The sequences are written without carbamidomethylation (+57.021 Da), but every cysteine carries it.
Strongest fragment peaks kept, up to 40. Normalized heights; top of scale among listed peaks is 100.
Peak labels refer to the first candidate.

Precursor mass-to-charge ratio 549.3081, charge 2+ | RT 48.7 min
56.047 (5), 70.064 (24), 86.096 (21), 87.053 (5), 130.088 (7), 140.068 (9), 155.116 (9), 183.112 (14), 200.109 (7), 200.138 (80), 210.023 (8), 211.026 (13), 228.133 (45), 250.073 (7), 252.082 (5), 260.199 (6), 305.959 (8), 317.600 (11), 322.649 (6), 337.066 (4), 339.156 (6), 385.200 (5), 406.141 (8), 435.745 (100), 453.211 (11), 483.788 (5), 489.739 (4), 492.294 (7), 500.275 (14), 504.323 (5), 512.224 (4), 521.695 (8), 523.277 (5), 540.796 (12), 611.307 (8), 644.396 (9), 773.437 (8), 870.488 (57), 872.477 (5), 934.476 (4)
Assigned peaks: 644.396 is y6; 773.437 is y7 +E; 870.488 is y8 +P; 435.745 is y8++; 492.294 is y9++ +L; 228.133 is b2 +NL; 130.088 is y1-NH3; 934.476 is b9-NH3; 200.138 is a2; 540.796 is precursor-NH3++; 70.064 is imm. P; 86.096 is imm. L/I
First choice: NLPEGEVVIK, probability 90%
Mass error: -10.2 ppm | Cleavages seen: 4 of 9 | Residues whose order the peaks leave open: G5-K10

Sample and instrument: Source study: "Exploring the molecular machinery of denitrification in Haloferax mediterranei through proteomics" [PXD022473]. Sample species: Haloferax mediterranei ATCC 33500. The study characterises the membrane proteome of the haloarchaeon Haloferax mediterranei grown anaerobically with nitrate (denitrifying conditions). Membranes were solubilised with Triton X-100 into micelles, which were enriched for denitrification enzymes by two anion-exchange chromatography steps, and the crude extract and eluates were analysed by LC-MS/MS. Digestion protease: trypsin. Fragmentation used: CID.